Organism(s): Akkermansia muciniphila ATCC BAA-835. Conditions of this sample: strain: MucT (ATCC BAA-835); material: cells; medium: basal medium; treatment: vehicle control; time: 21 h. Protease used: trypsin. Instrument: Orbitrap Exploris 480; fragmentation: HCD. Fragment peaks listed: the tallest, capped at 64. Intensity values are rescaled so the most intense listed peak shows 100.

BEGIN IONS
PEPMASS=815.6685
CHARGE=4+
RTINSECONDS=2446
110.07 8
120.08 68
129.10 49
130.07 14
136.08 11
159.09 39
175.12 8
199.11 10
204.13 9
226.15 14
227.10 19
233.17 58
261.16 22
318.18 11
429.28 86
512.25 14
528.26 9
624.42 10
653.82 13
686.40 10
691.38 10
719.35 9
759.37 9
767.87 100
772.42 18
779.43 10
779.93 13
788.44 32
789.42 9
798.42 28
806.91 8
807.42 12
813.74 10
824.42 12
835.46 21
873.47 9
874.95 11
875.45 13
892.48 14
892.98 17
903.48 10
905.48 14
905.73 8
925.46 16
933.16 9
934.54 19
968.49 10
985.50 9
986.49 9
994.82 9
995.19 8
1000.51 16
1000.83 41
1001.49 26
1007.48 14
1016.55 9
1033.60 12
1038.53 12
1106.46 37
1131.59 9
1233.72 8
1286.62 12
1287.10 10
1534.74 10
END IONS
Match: FLGFEQVFKNSLTTLPMGGGKGGSDFDPKGK
Conf.: secure
Error: +2.0 ppm | Matched intensity: 59% | Bond coverage: 15 of 30 | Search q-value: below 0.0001 | Protein's organism: Akkermansia muciniphila | Precursor neutral mass: 3258.645 Da
Ion assignments:
120.08 imm. F
129.10 y1-H2O+
204.13 y2+
226.15 int(PK)
233.17 a2+
261.16 b2+
318.18 b3+
429.28 y4+
512.25 y16+++
528.26 int(PMGGGK)
653.82 y14++
691.38 y6+
719.35 y15++
759.37 y16-NH3++
767.87 y16++
798.42 b14-NH3++
806.91 b14++
807.42 b14++ iso1
813.74 y24+++
824.42 y17++
874.95 y18++
875.45 y18++ iso1
903.48 b16-NH3++
925.46 y19++
968.49 b8+
1000.51 y29+++
1000.83 y29+++ iso1
1007.48 y10+
1038.53 b30+++
1534.74 y16+